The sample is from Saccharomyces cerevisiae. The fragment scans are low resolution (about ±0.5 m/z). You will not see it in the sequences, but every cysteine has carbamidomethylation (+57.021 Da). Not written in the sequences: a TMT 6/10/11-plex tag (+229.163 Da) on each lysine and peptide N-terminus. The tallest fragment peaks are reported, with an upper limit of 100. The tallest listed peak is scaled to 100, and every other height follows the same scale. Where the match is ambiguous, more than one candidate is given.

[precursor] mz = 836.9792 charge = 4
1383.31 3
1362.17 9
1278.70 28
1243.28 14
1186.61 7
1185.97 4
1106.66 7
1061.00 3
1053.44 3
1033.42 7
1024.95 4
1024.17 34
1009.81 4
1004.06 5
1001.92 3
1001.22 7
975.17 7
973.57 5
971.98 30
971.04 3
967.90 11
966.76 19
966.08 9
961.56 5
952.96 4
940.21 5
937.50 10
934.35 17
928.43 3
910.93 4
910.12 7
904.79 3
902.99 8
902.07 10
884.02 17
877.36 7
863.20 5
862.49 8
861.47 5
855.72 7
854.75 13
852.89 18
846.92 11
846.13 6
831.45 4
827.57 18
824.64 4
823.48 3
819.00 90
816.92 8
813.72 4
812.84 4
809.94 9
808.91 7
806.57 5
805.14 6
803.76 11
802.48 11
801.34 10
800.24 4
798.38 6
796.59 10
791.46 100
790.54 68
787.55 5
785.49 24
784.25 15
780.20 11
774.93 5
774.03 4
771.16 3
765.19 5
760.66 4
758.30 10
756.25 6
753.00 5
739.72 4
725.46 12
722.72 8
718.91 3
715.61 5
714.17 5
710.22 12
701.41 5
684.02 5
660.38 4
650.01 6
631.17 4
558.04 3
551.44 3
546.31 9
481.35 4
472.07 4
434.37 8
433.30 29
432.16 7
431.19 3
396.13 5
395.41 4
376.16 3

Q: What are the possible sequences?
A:
1. SAVIIDNMCKLVEDPQVIAPFLGK (0.99)

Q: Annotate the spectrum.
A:
mz,ion
376.16,y1
433.30,y2
546.31,y3
790.54,y5
861.47,y6
758.30,y16 3+
902.07,b12 2+
966.76,b13 2+
1024.17,b14 2+
1278.70,b19 2+
434.37,y2 isotope

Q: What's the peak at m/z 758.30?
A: That peak, m/z 758.30, is y16 3+: the last 16 residues (CKLVEDPQVIAPFLGK), charge 3+.